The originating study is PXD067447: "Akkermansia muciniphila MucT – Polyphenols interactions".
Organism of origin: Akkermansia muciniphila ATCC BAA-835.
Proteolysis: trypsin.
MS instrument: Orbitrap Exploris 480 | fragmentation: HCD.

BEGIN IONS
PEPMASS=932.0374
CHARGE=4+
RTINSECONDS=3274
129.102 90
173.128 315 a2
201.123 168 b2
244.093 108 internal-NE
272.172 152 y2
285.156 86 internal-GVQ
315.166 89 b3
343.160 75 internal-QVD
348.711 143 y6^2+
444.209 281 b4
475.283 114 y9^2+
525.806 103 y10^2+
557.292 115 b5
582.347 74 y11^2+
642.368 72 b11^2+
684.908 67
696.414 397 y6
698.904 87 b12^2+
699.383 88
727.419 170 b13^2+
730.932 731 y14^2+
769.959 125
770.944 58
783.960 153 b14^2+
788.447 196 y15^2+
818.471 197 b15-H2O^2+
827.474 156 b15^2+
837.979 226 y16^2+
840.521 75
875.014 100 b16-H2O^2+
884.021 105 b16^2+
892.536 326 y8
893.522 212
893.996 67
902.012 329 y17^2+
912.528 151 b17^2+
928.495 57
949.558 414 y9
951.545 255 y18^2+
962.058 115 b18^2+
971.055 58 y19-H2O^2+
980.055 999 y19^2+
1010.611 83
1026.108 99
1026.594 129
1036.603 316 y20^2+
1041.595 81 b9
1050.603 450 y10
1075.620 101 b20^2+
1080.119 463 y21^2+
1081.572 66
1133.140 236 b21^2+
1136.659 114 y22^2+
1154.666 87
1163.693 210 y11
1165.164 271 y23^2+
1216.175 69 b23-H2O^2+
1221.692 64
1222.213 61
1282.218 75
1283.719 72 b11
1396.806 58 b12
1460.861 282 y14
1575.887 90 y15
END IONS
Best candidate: SLNEIKDKLLELGLSLGVQVDPSLLTGPVPQAKPR
Estimated confidence: 99%
Modified residues: none | Elemental formula: C167H286N44O51 | Calculated mass: 3724.1139 Da | Precursor mass error: +1.8 ppm | Share of listed intensity explained: 87% | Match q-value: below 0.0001 | Species: Akkermansia muciniphila | Precursor neutral mass: 3724.120 Da